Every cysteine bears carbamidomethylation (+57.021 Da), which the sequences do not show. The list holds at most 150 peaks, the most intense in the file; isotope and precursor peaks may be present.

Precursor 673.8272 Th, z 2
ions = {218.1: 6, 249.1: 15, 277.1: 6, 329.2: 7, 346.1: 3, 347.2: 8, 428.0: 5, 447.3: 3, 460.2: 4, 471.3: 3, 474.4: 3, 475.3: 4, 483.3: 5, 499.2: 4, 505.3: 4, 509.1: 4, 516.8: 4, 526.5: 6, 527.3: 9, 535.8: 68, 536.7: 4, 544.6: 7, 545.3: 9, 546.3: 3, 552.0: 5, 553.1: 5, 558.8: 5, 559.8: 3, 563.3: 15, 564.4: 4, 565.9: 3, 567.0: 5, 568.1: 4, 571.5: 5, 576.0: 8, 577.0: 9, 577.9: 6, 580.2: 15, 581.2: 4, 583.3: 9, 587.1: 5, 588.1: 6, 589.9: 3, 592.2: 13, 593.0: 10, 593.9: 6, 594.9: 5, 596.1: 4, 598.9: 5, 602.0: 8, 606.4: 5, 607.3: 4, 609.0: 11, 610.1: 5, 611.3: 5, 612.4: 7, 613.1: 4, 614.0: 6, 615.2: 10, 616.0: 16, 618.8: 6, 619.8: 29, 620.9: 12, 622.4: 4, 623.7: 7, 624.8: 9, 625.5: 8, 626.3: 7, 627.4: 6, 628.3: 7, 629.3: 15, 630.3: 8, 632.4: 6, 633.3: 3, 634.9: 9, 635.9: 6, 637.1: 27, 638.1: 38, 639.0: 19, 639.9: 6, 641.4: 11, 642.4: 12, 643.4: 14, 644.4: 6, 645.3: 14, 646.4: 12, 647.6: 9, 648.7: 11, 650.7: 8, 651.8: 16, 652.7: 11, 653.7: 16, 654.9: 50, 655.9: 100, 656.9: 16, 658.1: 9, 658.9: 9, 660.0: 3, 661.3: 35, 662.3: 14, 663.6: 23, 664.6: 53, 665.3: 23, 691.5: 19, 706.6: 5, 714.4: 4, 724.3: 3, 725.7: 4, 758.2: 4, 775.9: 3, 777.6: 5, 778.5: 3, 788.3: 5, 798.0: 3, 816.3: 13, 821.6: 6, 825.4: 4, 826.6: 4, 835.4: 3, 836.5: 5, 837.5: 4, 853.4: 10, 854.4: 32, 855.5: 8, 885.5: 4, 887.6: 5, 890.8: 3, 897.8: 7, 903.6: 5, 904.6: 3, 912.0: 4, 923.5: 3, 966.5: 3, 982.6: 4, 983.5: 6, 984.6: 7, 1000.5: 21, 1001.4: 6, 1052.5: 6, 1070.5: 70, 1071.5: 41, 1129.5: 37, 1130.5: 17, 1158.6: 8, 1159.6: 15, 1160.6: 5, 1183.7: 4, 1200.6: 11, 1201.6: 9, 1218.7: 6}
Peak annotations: 1070.5 (y9), 535.8 (y9^2), 664.6 (parent-18^2), 1071.5 (y9 isotope), 1129.5 (b9), 854.4 (y7), 1000.5 (b8), 691.5 (y6), 1130.5 (b9 isotope), 249.1 (a2), 563.3 (y5), 1200.6 (b10), 1201.6 (b10 isotope), 545.3 (y5-18), 855.5 (y7 isotope), 347.2 (y3), 329.2 (y3-18), 218.1 (y2), 1001.4 (b8 isotope), 1052.5 (y9-18), 277.1 (b2), 885.5 (b7), 475.3 (b4-18), 564.4 (y5 isotope), 966.5 (y8-17)
Best candidate: YLSEYKTDEAK
Conf.: near certain, 99%
PTMs: none
Elemental formula: C60H91N13O22
Calculated monoisotopic mass: 1345.6402 Da
Precursor mass error: -0.2 ppm
Cleavages seen: 8 of 10
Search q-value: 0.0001

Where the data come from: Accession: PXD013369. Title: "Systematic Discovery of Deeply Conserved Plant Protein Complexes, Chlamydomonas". Sample organism: Chlamydomonas reinhardtii. Recorded for this sample: run type: fraction series; material: whole cells; fraction: 50. The peptides result from digestion with trypsin. Fragmentation type: CID. Low-resolution MS/MS; allow 0.5 m/z on fragment masses.